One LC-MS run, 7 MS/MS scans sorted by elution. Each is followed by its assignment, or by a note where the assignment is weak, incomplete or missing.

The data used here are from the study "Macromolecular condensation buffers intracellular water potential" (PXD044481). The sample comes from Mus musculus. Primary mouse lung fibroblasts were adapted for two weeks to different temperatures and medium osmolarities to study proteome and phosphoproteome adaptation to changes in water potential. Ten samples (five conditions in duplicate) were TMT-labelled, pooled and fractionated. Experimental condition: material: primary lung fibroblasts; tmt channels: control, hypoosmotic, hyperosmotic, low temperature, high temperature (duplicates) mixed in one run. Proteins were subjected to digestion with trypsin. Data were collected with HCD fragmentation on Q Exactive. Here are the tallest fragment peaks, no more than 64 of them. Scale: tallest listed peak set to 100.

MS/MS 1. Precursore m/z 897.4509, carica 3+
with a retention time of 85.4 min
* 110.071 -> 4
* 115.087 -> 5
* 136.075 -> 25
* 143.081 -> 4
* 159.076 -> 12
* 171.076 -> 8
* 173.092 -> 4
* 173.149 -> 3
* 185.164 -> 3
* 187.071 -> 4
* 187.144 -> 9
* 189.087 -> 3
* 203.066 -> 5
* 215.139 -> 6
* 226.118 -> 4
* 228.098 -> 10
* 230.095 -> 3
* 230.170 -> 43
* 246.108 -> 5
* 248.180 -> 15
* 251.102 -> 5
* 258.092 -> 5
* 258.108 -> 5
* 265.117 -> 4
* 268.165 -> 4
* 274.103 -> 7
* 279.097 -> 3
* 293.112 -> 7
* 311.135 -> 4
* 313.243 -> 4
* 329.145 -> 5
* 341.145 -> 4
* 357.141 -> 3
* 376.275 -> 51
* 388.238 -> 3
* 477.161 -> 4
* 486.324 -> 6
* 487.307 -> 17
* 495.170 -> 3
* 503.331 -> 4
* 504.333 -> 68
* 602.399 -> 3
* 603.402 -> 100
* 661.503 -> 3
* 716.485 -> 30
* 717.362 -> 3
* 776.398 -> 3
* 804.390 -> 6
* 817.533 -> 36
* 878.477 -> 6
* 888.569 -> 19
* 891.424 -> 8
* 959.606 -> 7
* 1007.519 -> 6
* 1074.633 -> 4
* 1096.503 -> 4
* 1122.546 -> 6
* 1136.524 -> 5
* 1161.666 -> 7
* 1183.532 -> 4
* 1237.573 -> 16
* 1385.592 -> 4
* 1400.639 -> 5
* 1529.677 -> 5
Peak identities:
376.275,y_1
504.333,y_2
603.402,y_3
716.485,y_4
817.533,y_5
888.569,y_6
959.606,y_7
1074.633,y_8
1161.666,y_9
159.076,b_2
246.108,b_3
878.477,b_7
1007.519,b_8
1122.546,b_9
1237.573,b_10
1400.639,b_11
1529.677,b_12
486.324,y_2-H2O
487.307,y_2-NH3
228.098,b_3-H2O
329.145,b_4-H2O
115.087,int. AA-CO
143.081,int. AA
171.076,int. ST-H2O
173.092,int. AT
187.071,int. DA
187.144,int. TI-CO
189.087,int. ST
203.066,int. SD
215.139,int. TI
251.102,int. DY-CO
258.108,int. DAA
265.117,int. YE-CO
274.103,int. SDA
279.097,int. DY
293.112,int. YE
495.170,int. DYES
717.362,int. K[TMT6plex]EDD
136.075,Y immonium
230.170,intact tag
Proposed sequence: TGSTSSK[TMT6plex]EDDYESDAATIVQK[TMT6plex], probability 0.99
Error: -1.0 ppm
Cleavages seen: 16 of 20
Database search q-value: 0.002
Species: Mus musculus

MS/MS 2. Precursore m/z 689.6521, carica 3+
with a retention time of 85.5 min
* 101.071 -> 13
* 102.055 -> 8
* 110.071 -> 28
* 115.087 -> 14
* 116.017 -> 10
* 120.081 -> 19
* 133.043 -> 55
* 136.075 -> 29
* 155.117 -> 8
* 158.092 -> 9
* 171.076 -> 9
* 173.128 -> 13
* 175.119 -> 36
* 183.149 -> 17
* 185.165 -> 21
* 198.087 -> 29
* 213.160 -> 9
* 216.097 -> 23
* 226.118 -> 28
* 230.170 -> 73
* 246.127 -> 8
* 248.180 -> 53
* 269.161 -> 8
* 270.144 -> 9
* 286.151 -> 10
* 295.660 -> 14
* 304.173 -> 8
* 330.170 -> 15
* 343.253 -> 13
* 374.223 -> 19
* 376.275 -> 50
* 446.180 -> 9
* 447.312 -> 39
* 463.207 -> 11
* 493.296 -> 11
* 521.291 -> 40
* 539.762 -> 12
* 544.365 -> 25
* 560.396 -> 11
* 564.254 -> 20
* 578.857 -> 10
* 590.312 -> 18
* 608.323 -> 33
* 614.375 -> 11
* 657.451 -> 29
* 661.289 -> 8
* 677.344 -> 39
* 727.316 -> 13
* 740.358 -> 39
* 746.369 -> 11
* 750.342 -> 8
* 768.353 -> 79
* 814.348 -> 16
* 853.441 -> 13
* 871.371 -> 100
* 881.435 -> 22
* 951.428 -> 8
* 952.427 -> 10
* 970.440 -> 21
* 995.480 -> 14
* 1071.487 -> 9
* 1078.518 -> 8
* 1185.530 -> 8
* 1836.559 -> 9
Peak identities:
175.119,y_1
463.207,y_3
564.254,y_4
727.316,y_5
814.348,y_6
871.371,y_7
970.440,y_8
1071.487,y_9
1185.530,y_10
374.223,b_2
521.291,b_3
608.323,b_4
768.353,b_5
881.435,b_6
995.480,b_7
158.092,y_1-NH3
286.151,y_2-NH3
446.180,y_3-NH3
952.427,y_8-H2O
590.312,b_4-H2O
750.342,b_5-H2O
1078.518,b_8-H2O
493.296,a_3
740.358,a_5
853.441,a_6
198.087,int. NT-H2O
216.097,int. NT
101.071,Q immonium
120.081,F immonium
133.043,C(cam) immonium
136.075,Y immonium
230.170,intact tag
Proposed sequence: [TMT6plex]-SGFSC[Carbamidomethyl]INTVGSYTC[Carbamidomethyl]QR picked at isotope +1, probability 0.90
Cleavages seen: 13 of 15
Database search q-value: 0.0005
Species: Mus musculus

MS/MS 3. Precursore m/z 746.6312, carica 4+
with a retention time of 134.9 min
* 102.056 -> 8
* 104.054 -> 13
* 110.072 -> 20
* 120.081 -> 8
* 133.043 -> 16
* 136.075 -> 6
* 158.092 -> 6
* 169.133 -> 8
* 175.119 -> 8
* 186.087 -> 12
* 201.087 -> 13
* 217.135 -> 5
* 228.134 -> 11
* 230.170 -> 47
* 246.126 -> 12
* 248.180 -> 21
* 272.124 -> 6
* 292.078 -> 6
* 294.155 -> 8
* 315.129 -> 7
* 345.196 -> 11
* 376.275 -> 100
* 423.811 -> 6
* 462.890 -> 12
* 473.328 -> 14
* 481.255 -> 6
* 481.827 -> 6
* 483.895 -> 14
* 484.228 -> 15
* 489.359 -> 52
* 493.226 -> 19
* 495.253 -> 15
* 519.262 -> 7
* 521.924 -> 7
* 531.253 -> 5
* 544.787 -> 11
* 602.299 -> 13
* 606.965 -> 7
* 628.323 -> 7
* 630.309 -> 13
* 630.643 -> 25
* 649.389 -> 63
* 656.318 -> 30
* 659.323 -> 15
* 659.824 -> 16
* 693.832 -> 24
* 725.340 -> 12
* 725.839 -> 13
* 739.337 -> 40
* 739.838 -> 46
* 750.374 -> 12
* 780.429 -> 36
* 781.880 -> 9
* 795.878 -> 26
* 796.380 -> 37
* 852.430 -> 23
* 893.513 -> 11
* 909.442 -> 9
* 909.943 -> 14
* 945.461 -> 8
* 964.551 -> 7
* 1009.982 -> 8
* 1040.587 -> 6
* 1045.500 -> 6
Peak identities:
376.275,y_1
489.359,y_2
649.389,y_3
780.429,y_4
893.513,y_5
964.551,y_6
345.196,b_1
519.262,b_3
656.318,b_4
495.253,b_7++
544.787,b_8++
602.299,b_9++
659.323,b_10++
739.337,b_11++
493.226,b_11+++
795.878,b_12++
909.442,b_14++
630.309,b_15+++
628.323,a_4
158.092,int. NA-CO
186.087,int. NA
201.087,int. AE
228.134,int. LN
272.124,int. AEA
292.078,int. MC[Carbamidomethyl]
315.129,int. NAE
102.056,E immonium
104.054,M immonium
110.072,H immonium
133.043,C(cam) immonium
230.170,intact tag
630.643,b_15+++ iso1
659.824,b_10++ iso1
739.838,b_11++ iso1
796.380,b_12++ iso1
909.943,b_14++ iso1
Proposed sequence: [TMT6plex]-DSSHPVHVDNC[Carbamidomethyl]ILNAEALMC[Carbamidomethyl]IK[TMT6plex] picked at isotope +2, probability 0.75; [TMT6plex]-DSSHPVHVDNC[Carbamidomethyl]ILN[Deamidated]AEALMC[Carbamidomethyl]IK[TMT6plex] picked at isotope +1, probability 0.25
Either deamidation, or the instrument picked a heavier isotope.
Species: Mus musculus

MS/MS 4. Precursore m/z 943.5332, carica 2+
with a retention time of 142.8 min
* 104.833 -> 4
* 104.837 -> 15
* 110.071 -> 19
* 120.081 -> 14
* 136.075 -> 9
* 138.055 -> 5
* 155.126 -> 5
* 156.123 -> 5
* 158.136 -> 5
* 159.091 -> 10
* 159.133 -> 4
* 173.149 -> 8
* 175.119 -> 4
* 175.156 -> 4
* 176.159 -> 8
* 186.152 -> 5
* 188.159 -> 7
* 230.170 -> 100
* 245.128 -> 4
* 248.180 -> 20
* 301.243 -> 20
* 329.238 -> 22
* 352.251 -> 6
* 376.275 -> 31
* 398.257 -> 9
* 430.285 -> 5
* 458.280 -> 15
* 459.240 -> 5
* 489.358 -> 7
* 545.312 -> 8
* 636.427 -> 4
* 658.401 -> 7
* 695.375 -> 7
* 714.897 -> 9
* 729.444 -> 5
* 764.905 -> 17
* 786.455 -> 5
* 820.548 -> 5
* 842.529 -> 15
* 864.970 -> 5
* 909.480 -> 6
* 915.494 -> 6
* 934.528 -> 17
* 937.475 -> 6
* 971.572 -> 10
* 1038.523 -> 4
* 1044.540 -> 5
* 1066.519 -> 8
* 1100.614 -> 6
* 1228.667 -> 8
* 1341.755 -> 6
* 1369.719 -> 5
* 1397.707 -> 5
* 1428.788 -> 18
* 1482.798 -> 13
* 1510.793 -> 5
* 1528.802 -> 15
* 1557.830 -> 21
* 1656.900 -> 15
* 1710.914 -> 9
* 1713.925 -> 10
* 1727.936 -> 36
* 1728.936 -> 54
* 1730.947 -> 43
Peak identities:
376.275,y_1
489.358,y_2
636.427,y_3
820.548,y_5
971.572,y_6
1100.614,y_7
1228.667,y_8
1341.755,y_9
1428.788,y_10
714.897,y_10++
1557.830,y_11
329.238,b_1
458.280,b_2
545.312,b_3
658.401,b_4
786.455,b_5
915.494,b_6
1066.519,b_7
1397.707,b_10
1510.793,b_11
301.243,a_1
430.285,a_2
1038.523,a_7
1369.719,a_10
1482.798,a_11
934.528,prec-H2O++
120.081,F immonium
230.170,intact tag
Proposed sequence: [TMT6plex]-VESLQEEIAFLK[TMT6plex], carrying a sodium ion in place of a proton (+21.982 Da) at an undetermined site, probability 0.90
Species: Mus musculus

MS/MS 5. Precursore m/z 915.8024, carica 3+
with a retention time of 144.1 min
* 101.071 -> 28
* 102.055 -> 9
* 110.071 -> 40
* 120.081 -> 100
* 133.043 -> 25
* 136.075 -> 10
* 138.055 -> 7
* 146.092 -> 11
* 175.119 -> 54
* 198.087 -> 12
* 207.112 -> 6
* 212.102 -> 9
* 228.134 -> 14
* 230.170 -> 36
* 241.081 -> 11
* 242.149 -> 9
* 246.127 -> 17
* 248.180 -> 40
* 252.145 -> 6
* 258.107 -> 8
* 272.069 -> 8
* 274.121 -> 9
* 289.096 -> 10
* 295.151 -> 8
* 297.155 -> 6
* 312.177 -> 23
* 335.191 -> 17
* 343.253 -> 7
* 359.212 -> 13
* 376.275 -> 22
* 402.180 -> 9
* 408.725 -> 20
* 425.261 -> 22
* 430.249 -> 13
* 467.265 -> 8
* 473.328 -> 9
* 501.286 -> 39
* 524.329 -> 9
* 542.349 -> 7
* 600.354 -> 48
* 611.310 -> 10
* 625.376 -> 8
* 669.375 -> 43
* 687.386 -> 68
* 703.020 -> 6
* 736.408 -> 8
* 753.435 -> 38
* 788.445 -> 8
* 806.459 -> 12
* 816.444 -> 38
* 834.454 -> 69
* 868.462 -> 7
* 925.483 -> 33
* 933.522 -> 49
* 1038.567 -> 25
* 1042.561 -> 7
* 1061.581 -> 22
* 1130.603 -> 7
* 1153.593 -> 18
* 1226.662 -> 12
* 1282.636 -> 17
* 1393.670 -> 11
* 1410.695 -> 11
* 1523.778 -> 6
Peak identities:
175.119,y_1
312.177,y_2
425.261,y_3
524.329,y_4
625.376,y_5
753.435,y_6
868.462,y_7
925.483,y_8
1038.567,y_9
1153.593,y_10
1282.636,y_11
1410.695,y_12
1523.778,y_13
359.212,b_1
430.249,b_2
501.286,b_3
600.354,b_4
687.386,b_5
834.454,b_6
933.522,b_7
1061.581,b_8
295.151,y_2-NH3
736.408,y_6-NH3
1393.670,y_12-NH3
669.375,b_5-H2O
816.444,b_6-H2O
806.459,a_6
228.134,int. VQ
242.149,int. LQ
246.127,int. C[Carbamidomethyl]L-CO
258.107,int. QE
274.121,int. C[Carbamidomethyl]L
289.096,int. QC[Carbamidomethyl]
402.180,int. QC[Carbamidomethyl]L
101.071,Q immonium
102.055,E immonium
110.071,H immonium
120.081,F immonium
133.043,C(cam) immonium
230.170,intact tag
Proposed sequence: [TMT6plex]-EAAVSFVQC[Carbamidomethyl]LQEDLGDQTVLHR picked at isotope +1, probability 0.99
Cleavages seen: 21 of 21
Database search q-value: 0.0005
Species: Mus musculus

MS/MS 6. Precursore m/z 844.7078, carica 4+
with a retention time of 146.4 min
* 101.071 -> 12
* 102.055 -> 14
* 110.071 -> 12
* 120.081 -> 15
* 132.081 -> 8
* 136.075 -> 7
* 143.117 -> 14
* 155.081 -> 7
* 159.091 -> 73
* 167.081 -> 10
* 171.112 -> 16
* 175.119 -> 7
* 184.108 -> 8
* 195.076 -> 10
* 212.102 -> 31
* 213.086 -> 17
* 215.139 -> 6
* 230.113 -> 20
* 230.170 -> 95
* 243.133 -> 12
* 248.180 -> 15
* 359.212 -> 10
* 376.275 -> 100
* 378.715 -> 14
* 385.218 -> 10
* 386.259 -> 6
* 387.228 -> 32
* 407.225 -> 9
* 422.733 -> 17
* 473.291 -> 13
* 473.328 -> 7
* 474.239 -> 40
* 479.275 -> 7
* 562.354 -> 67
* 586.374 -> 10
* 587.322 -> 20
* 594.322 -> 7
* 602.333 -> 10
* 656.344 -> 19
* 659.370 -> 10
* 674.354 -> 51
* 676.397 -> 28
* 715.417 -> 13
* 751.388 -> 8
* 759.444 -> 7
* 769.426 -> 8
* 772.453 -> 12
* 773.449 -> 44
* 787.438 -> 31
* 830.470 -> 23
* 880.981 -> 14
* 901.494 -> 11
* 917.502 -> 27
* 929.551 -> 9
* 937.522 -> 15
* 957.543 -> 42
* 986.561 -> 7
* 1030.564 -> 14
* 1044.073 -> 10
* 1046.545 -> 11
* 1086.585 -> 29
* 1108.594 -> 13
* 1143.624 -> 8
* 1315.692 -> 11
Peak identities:
376.275,y_1
562.354,y_2
676.397,y_3
773.449,y_4
387.228,y_4++
830.470,y_5
917.502,y_6
1046.545,y_7
880.981,y_11++
937.522,y_12++
1030.564,y_13++
359.212,b_1
474.239,b_2
587.322,b_3
674.354,b_4
787.438,b_5
957.543,b_7
1086.585,b_8
1315.692,b_10
986.561,b_13++
1044.073,b_14++
1108.594,b_15++
659.370,y_3-NH3
378.715,y_4-NH3++
407.225,y_5-NH3++
656.344,b_4-H2O
769.426,b_5-H2O
759.444,a_5
929.551,a_7
143.117,int. LG-CO
155.081,int. GP
171.112,int. LG
184.108,int. PN-CO
212.102,int. PN
215.139,int. LE-CO
230.113,int. TQ
243.133,int. LE
473.291,int. K[TMT6plex]D
586.374,int. LK[TMT6plex]D
602.333,int. K[TMT6plex]DE
715.417,int. LK[TMT6plex]DE
772.453,int. WLK[TMT6plex]D
101.071,Q immonium
102.055,E immonium
159.091,W immonium
230.170,intact tag
Proposed sequence: [TMT6plex]-EDLSLGLETQWLK[TMT6plex]DELESGPNWK[TMT6plex] picked at isotope +1, probability 0.50; [TMT6plex]-EDISLGLETQWLK[TMT6plex]DELESGPNWK[TMT6plex] picked at isotope +1, probability 0.50
The I/L forms fit the peaks equally well.

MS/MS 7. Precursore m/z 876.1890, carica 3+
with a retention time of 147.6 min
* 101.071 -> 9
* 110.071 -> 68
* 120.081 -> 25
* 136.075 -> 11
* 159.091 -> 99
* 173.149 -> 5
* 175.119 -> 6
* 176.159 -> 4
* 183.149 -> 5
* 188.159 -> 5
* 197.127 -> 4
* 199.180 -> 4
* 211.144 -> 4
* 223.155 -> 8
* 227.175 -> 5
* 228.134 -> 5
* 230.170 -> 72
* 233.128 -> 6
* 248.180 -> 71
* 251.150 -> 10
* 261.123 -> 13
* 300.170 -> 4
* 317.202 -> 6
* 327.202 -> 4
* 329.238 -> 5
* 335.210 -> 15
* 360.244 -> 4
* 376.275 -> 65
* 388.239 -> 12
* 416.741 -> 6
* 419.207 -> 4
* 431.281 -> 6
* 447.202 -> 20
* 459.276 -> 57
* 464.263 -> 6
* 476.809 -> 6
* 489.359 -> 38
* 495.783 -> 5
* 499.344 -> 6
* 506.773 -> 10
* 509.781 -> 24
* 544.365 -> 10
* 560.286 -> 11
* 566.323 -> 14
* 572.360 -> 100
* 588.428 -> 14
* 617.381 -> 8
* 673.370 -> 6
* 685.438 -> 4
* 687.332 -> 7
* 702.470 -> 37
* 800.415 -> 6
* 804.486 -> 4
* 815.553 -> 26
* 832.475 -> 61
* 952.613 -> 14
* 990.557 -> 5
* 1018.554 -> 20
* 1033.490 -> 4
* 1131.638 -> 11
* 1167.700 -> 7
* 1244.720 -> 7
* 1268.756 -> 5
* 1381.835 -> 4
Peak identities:
376.275,y_1
489.359,y_2
588.428,y_3
702.470,y_4
815.553,y_5
952.613,y_6
476.809,y_6++
1167.700,y_8
1268.756,y_9
1381.835,y_10
317.202,b_1
388.239,b_2
459.276,b_3
572.360,b_4
832.475,b_6
1018.554,b_7
1131.638,b_8
1244.720,b_9
685.438,y_4-NH3
360.244,a_2
431.281,a_3
544.365,a_4
804.486,a_6
990.557,a_7
183.149,int. IP-CO
199.180,int. LL-CO
211.144,int. IP
223.155,int. HL-CO
227.175,int. LL
228.134,int. LN
233.128,int. PY-CO
251.150,int. HL
261.123,int. PY
300.170,int. WL
327.202,int. LNV
447.202,int. PYW
464.263,int. HLNV
560.286,int. IPYW
673.370,int. PYWLL
101.071,Q immonium
110.071,H immonium
136.075,Y immonium
159.091,W immonium
230.170,intact tag
Proposed sequence: [TMT6plex]-SAAIPYWLLLTSQHLNVIK[TMT6plex] picked at isotope +1, probability 0.99
Cleavages seen: 16 of 18
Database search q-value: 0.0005
Species: Mus musculus